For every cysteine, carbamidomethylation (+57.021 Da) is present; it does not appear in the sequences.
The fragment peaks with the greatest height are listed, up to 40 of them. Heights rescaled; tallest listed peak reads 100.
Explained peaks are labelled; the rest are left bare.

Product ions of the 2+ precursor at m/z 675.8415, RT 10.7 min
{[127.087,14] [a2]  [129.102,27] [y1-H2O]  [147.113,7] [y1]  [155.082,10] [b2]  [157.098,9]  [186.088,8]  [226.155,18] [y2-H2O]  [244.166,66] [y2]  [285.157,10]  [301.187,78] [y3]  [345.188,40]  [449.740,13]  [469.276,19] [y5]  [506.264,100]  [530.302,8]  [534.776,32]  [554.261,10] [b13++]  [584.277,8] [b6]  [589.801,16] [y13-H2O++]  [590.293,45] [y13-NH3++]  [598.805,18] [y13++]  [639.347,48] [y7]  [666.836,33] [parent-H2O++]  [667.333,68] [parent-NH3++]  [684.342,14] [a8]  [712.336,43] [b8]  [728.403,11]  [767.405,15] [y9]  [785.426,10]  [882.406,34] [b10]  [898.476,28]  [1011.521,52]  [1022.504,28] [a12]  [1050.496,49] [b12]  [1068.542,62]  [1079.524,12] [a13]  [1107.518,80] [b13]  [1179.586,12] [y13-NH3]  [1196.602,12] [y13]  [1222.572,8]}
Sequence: GPSGERGAP(+15.99)GPAGPK (0.75) / something else (0.25)
Measured neutral mass: 1349.668 Da

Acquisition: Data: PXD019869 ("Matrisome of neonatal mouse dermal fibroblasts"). Species: Mus musculus. Conditions of this sample: material: extracellular matrix deposited by neonatal dermal fibroblasts; genotype: wild type; extract: decellularized matrix, urea solubilized, deglycosylated, Lys-C/trypsin digest. Protein digestion was performed with trypsin. Acquisition was done on LTQ Orbitrap Velos.